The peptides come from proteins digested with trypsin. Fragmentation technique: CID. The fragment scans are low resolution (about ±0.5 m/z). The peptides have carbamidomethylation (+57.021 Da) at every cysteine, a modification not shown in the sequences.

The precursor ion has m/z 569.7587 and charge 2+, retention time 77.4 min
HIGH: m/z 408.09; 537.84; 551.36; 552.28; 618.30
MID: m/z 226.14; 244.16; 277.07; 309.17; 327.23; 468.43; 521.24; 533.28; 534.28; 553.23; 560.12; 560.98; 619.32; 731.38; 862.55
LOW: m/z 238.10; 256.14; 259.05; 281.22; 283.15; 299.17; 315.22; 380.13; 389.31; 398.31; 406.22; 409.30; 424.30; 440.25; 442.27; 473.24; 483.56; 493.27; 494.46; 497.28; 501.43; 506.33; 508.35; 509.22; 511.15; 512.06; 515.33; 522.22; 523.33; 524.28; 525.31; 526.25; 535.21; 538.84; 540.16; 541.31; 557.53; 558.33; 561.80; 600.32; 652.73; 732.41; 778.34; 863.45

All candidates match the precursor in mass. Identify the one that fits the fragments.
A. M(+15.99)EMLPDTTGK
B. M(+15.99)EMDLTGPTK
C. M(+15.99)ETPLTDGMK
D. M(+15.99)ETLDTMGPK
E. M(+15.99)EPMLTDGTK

Select A (M(+15.99)EMLPDTTGK).

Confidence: 99%
Peak identities:
618.30,y6
408.09,b3
862.55,y8
731.38,y7
521.24,b4 or y5
560.98,precursor-H2O^2
619.32,y6 13C
277.07,b2
732.41,y7 13C
406.22,y4
863.45,y8 13C
493.27,a4
380.13,a3
259.05,b2-H2O